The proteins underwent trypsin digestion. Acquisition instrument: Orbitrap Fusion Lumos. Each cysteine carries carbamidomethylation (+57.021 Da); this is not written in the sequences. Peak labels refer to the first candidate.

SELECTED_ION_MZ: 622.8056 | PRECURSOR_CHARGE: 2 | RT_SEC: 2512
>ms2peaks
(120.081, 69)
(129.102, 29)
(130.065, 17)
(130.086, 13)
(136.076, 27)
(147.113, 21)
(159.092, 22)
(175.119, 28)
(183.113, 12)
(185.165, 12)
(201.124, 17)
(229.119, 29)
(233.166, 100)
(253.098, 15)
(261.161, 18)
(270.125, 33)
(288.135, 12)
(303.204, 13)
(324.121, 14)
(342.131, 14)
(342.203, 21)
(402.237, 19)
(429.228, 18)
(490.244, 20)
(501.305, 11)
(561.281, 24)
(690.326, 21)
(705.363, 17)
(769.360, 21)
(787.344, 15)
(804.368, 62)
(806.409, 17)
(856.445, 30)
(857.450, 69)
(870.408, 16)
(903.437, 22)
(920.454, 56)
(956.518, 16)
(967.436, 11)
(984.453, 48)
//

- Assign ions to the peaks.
  147.113 y1 +K, 303.204 y3 +GV, 769.360 y7, 870.408 y8 +T, 984.453 y9 +N, 261.161 b2 +FI, 129.102 y1-H2O, 130.086 y1-NH3, 705.363 y7-CH4SO, 806.409 y8-CH4SO, 920.454 y9-CH4SO, 233.166 a2, 120.081 imm(F)

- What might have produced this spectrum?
  FINTGM(+15.99)FDGVK, probability 99%

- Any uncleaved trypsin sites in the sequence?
  It has none.

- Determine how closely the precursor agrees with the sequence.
  That is an error of +4.8 ppm, since the calculated m/z is 622.8026.